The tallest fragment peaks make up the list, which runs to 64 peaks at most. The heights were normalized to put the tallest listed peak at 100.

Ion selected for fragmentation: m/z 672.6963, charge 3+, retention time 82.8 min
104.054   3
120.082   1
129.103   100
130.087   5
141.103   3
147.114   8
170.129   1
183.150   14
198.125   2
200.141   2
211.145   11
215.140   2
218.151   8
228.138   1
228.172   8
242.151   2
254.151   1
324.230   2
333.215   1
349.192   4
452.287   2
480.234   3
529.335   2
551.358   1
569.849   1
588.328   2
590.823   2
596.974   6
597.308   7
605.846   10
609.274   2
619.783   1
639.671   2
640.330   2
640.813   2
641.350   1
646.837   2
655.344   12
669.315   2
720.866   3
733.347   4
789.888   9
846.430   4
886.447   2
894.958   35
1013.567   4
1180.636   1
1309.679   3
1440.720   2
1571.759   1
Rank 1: VKPLLQVSRQEEEMMAK
Assignment confidence: firm, 99%
Modifications: none | Elemental formula: C86H150N24O27S2 | Theoretical neutral mass: 2015.0544 Da | Bonds covered: 12 of 16 | Protein match: Myosin-9 (MYH9, P35579) | Location: 834-850 | Species: Homo sapiens | Neutral mass: 2015.067 Da | Order not fixed by the main ion series: S8-E12
Peak identities: y1-H2O (129.103), y15++ (894.958), b2-NH3 (211.145), y13++ (789.888), y1 (147.114), y2 (218.151), b2 (228.172), y15+++ M+1 (597.308), y15+++ (596.974), y1-NH3 (130.087), y12++ (733.347), y3 (349.192), y14++ (846.430), y4 (480.234), immonium M (104.054), PLL internal (324.230), y16+++ (639.671), y2-H2O (200.141), PLLQ internal (452.287), y15-NH3++ (886.447), y5 (609.274), y11++ (669.315), PLLQV internal (551.358), y10++ (619.783)

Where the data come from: Taxon: Homo sapiens. Experimental condition: method: Q Exactive, LC-MS/MS. The digesting enzyme was trypsin. The data were collected using HCD fragmentation.